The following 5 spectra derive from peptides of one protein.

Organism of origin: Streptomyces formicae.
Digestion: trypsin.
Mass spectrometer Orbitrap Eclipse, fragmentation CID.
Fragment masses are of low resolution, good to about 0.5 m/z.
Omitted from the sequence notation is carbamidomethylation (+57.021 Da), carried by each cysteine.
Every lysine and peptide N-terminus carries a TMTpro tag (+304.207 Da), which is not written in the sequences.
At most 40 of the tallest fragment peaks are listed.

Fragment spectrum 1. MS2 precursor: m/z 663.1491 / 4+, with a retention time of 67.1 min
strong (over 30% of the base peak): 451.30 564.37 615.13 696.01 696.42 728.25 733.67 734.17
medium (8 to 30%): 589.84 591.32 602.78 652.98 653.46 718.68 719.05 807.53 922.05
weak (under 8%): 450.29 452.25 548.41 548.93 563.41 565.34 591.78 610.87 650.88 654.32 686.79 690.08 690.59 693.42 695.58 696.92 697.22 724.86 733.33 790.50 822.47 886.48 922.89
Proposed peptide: KIHEIATIEQANEIK [0.99]
Fragment annotation:
m/z 696.01: b13^3
m/z 734.17: b14^3
m/z 451.30: y1
m/z 615.13: b11^3 or b5^2
m/z 564.37: y2
m/z 922.05: b11^2
m/z 653.46: b12^3
m/z 591.32: b10^3
m/z 807.53: y4
m/z 565.34: y2 iso1
m/z 452.25: y1 iso1
m/z 693.42: y3
m/z 886.48: b10^2

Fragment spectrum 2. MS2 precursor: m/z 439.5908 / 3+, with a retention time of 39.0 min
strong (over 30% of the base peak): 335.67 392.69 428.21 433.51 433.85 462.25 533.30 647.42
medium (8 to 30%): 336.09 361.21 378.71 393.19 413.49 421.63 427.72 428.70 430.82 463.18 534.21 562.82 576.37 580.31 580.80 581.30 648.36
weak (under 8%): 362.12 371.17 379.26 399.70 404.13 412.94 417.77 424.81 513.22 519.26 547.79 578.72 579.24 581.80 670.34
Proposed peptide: TLGAHATSVR [0.99]
Fragment annotation:
m/z 392.69: b5^2
m/z 533.30: y5
m/z 647.42: b4
m/z 335.67: y6^2
m/z 462.25: y4
m/z 433.51: precursor-18^3
m/z 428.21: b6^2
m/z 534.21: y5 iso1
m/z 576.37: b3
m/z 648.36: b4 iso1
m/z 562.82: b9-18^2
m/z 463.18: y4 iso1
m/z 361.21: y3
m/z 519.26: b2
m/z 670.34: y6
m/z 399.70: y8^2
m/z 371.17: y7^2

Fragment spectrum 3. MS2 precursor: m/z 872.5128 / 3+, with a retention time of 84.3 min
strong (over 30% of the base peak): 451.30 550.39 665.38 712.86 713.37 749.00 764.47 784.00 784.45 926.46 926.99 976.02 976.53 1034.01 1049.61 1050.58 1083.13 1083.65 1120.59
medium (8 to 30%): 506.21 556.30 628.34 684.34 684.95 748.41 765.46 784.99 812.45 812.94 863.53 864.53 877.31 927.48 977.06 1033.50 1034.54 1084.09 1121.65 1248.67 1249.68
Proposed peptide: IILTHEVSGLGAAGEVVDVK [0.99]
Fragment annotation:
m/z 926.99: b16^2
m/z 784.45: b13^2
m/z 1034.01: b18^2
m/z 976.53: b17^2
m/z 764.47: y4
m/z 1049.61: y7
m/z 665.38: y3
m/z 451.30: y1
m/z 713.37: b11^2
m/z 1083.13: b19^2
m/z 1050.58: y7 iso1
m/z 550.39: y2
m/z 1120.59: y8
m/z 863.53: y5
m/z 1248.67: y10
m/z 765.46: y4 iso1
m/z 748.41: b12^2
m/z 684.34: b10^2
m/z 1249.68: y10 iso1
m/z 877.31: b15^2
m/z 1034.54: y18-17^2 or y18-18^2
m/z 812.45: b14^2
m/z 1121.65: y8 iso1
m/z 628.34: b9^2
m/z 506.21: b6^2
m/z 556.30: b7^2

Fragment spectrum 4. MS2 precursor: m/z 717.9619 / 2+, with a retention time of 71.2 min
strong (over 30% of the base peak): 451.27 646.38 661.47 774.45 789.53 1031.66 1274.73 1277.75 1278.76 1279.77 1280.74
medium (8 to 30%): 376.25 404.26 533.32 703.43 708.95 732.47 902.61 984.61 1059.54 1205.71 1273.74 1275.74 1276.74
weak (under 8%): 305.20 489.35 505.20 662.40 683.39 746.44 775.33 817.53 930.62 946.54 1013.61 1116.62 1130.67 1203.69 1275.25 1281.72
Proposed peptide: VELGAPIK [0.99]
Fragment annotation:
m/z 661.47: y3
m/z 774.45: b5
m/z 1031.66: y7
m/z 789.53: y5
m/z 451.27: y1
m/z 646.38: b3
m/z 404.26: b1
m/z 533.32: b2
m/z 984.61: b7
m/z 902.61: y6
m/z 703.43: b4
m/z 708.95: precursor-18^2
m/z 376.25: a1
m/z 732.47: y4
m/z 662.40: y3 iso1
m/z 746.44: a5
m/z 1013.61: y7-18
m/z 775.33: b5 iso1
m/z 505.20: a2

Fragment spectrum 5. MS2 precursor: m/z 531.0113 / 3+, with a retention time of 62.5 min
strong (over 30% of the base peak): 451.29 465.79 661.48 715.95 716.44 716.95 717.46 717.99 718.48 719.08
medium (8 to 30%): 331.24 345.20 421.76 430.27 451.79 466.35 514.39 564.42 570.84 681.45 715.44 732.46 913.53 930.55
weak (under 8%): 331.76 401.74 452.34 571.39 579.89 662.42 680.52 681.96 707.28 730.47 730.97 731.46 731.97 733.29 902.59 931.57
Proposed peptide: RVELGAPIK [0.99]
Fragment annotation:
m/z 661.48: y3
m/z 465.79: b6^2
m/z 451.29: y1
m/z 331.24: y3^2
m/z 715.44: y4-17
m/z 930.55: b6
m/z 345.20: b3^2
m/z 514.39: b7^2
m/z 564.42: y2
m/z 570.84: b8^2
m/z 451.79: y6^2
m/z 913.53: b6-17
m/z 732.46: y4
m/z 421.76: b5-17^2 or b5-18^2
m/z 430.27: b5^2
m/z 931.57: b6 iso1
m/z 902.59: y6
m/z 662.42: y3 iso1
m/z 401.74: b4^2
m/z 733.29: y4 iso1

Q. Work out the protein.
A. Large ribosomal subunit protein bL9 (rplI, A0A291QBQ0).

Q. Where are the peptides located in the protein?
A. IILTHEVSGLGAAGEVVDVK (3-22), KIHEIATIEQANEIK (55-69), RVELGAPIK (114-122), VELGAPIK (115-122), TLGAHATSVR (123-132).

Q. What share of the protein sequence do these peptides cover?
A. Coverage 36% (54/148 residues).